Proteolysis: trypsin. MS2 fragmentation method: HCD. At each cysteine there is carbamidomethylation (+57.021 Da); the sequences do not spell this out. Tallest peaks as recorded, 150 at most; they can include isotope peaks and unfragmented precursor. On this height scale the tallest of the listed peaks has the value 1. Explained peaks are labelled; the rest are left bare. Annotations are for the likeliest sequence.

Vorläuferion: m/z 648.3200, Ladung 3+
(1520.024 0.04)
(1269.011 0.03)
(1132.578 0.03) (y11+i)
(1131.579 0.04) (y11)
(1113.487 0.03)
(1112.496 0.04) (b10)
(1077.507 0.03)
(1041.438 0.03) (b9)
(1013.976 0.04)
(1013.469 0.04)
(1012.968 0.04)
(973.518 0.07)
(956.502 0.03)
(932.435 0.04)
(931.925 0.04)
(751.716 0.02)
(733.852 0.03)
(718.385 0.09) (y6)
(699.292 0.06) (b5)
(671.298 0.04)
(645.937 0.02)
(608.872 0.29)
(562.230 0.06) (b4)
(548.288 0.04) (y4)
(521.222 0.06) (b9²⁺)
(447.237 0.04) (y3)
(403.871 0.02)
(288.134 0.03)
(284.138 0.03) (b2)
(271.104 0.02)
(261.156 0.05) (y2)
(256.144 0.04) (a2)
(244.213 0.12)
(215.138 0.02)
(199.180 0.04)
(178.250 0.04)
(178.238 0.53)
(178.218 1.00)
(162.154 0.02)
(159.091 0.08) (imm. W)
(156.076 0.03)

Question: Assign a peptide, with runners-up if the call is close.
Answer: PWYDHIGGDAIGLTWNK 99%

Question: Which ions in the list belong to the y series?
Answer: y2, y3, y4, y6 and y11.